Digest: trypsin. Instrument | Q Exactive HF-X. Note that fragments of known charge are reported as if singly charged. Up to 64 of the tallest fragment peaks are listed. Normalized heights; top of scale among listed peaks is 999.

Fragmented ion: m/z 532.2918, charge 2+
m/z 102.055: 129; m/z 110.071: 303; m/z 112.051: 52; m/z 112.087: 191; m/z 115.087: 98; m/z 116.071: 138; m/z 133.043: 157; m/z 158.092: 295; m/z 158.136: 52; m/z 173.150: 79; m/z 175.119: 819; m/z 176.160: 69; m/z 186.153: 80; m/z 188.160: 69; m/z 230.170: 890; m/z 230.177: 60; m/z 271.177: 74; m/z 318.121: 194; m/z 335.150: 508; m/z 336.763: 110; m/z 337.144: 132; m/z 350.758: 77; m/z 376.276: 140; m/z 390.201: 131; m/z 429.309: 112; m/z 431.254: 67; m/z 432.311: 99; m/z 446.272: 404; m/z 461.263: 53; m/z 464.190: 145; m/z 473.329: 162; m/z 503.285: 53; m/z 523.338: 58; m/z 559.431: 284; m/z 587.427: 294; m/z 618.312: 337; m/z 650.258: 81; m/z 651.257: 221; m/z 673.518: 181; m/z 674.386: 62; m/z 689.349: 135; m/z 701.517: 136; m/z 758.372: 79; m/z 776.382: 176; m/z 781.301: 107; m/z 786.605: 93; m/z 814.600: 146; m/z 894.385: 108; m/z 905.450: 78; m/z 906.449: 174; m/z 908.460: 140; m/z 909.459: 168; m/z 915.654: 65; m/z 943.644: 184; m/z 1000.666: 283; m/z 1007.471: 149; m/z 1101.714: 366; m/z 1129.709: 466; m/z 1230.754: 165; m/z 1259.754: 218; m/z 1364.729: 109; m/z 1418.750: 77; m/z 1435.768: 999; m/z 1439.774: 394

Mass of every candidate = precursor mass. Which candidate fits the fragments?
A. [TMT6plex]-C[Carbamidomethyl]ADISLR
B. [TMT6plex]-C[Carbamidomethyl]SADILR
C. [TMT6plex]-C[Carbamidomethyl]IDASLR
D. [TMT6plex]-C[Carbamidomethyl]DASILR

Selected: C, [TMT6plex]-C[Carbamidomethyl]IDASLR.

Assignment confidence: near certain
Fragment annotation: imm. R-NH3 at 112.087, imm. C(cam) at 133.043, y1-NH3 at 158.092, y1 at 175.119, whole tag at 230.170, y2-NH3 at 271.177, b1 at 390.201, y4 at 446.272, b2 at 503.285, b3 at 618.312, y6 at 674.386, b4 at 689.349, b5-H2O at 758.372, b5 at 776.382